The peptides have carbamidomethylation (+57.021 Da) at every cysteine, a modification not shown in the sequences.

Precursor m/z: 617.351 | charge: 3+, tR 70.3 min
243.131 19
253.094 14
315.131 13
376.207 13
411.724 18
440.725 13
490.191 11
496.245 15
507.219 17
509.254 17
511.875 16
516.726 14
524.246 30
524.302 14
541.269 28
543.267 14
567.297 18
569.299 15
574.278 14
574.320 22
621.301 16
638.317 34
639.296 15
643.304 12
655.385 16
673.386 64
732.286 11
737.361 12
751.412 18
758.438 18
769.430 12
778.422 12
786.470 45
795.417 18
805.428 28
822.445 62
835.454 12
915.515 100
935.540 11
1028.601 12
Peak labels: 574.32: y5 | 673.39: y6 | 786.47: y7 | 915.52: y8 | 1028.60: y9 | 655.39: y12(2+) | 541.27: b5 | 638.32: b6 | 751.41: b7 | 822.45: b8 | 935.54: b9 | 769.43: y7-17 | 524.25: b5-17 | 621.30: b6-17 | 805.43: b8-17 | 315.13: int. NEA
Likeliest peptide: AQNNLPLAIELVNEALK
Confidence: 0.99
Modifications: none
Formula: C82H140N22O26
Calculated monoisotopic mass: 1849.0309 Da
Matched intensity: 59%
Cleavages seen: 8 of 16
Observed mass: 1849.031 Da

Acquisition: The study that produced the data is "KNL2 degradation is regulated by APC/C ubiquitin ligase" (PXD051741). Species: Arabidopsis thaliana. Sample details: extract: IgG bead affinity purification, in-gel tryptic digest. The protease here was trypsin. Instrument = maXis.